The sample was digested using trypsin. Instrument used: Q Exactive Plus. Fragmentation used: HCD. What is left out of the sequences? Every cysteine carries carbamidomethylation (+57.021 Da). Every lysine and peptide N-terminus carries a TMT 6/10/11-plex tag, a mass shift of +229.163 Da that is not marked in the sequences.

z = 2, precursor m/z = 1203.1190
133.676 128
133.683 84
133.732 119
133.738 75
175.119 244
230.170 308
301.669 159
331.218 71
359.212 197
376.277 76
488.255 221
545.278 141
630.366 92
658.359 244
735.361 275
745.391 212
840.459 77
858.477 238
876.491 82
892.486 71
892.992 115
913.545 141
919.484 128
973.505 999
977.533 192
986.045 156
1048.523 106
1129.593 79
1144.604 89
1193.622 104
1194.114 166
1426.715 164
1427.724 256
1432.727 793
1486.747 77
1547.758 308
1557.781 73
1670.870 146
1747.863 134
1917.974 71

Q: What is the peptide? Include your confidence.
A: EEGISLN(deam)GVVEEALPNAMFR
Confidence: 0.99

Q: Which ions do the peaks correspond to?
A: 175.12: y1 | 230.17: whole tag | 331.22: a1 | 359.21: b1 | 488.26: b2 | 545.28: b3 | 630.37: a4 | 658.36: b4 | 735.36: y6 | 745.39: b5 | 840.46: b6-H2O | 858.48: b6 | 919.48: y8 | 973.51: b7 | 1048.52: y9 | 1129.59: b9 | 1194.11: precursor-H2O²⁺ | 1432.73: y13 | 1486.75: b12 | 1547.76: y14 | 1557.78: b13 | 1670.87: b14 | 1747.86: y16 | 1917.97: y18

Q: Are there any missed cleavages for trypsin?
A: Missed sites: 0.

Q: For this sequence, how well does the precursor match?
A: The computed m/z is 1203.1146; the error is therefore +3.6 ppm.

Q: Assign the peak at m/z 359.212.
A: That's b1 at m/z 359.212, in other words the first residue (E), charge 1+.

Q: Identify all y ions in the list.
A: y1, y6, y8, y9, y13, y14, y16 and y18.